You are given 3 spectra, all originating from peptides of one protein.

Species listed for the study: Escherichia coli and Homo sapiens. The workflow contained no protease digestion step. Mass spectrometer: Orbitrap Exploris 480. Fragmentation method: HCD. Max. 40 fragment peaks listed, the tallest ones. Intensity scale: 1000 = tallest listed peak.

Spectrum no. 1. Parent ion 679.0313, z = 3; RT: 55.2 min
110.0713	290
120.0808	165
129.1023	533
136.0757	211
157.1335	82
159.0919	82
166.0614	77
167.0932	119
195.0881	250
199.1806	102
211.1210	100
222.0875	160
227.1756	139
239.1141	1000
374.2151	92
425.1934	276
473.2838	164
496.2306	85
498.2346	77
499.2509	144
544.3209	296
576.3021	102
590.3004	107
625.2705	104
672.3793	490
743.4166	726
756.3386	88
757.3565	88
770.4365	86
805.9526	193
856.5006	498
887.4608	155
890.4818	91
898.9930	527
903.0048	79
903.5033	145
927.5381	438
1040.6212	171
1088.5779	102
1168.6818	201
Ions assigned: 374.22: y3 +QRA, 473.28: y4 +V, 544.32: y5 +A, 672.38: y6 +Q, 743.42: y7 +A, 856.50: y8 +L, 927.54: y9 +A, 1040.62: y10 +L, 1168.68: y12 +GA, 770.44: y16^2, 805.95: y17^2 +A, 898.99: y18^2 +W, 239.11: b2 +TH, 425.19: b3 +W, 496.23: b4 +A, 625.27: b5 +E, 498.23: b10^2, 590.30: b12^2 +LA, 890.48: y18-NH3^2, 211.12: a2, 110.07: imm. H, 159.09: imm. W
Best candidate: THWAEGGKGALALAQAVQRA
How sure: very strong, 99%

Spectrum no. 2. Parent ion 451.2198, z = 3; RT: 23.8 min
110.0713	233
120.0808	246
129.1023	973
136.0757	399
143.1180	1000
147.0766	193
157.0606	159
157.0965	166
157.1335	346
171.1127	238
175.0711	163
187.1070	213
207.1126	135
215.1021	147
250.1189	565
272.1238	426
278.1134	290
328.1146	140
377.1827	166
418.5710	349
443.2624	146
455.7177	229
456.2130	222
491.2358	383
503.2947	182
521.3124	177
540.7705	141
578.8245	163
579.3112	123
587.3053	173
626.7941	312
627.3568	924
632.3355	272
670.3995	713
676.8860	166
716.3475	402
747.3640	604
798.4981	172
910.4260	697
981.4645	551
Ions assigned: 503.29: y4, 632.34: y5 +E, 747.36: y6 +D, 910.43: y7 +Y, 455.72: y7^2, 981.46: y8 +A, 491.24: y8^2, 540.77: y9^2 +V, 626.79: y11^2 +GD, 157.10: b2 +VG, 272.12: b3 +D, 129.10: a2, 143.12: internal VA-CO, 171.11: internal VA, 187.11: internal DV-CO, 215.10: internal DV, 136.08: imm. Y
Best candidate: VGDVAYDEAKER
How sure: very strong, 99%

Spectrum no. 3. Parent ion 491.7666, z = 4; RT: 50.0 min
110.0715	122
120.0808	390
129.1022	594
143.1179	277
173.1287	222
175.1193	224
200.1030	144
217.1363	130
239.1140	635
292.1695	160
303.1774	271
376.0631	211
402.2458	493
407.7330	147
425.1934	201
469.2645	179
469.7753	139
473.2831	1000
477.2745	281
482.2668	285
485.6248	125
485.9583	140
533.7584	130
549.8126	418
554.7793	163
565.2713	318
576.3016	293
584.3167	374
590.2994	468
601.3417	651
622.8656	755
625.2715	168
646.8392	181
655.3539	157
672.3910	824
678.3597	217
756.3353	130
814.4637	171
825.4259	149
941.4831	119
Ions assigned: 175.12: y1 +R, 303.18: y2 +Q, 402.25: y3 +V, 473.28: y4 +A, 601.34: y5 +Q, 239.11: b2 +TH, 425.19: b3 +W, 625.27: b5 +AE, 554.78: b11^2, 590.30: b12^2 +A, 646.84: b13^2 +L, 584.32: y5-NH3, 655.35: y6-NH3, 200.10: internal AQ, 110.07: imm. H
Best candidate: THWAEGGKGALALAQAVQR
How sure: very strong, 99%

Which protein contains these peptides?
C-1-tetrahydrofolate synthase, cytoplasmic (MTHFD1, P11586, Homo sapiens).

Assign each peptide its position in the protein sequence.
VGDVAYDEAKER (253-264), THWAEGGKGALALAQAVQR (786-804), THWAEGGKGALALAQAVQRA (786-805).

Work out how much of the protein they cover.
3%, that is 32 of 935 residues.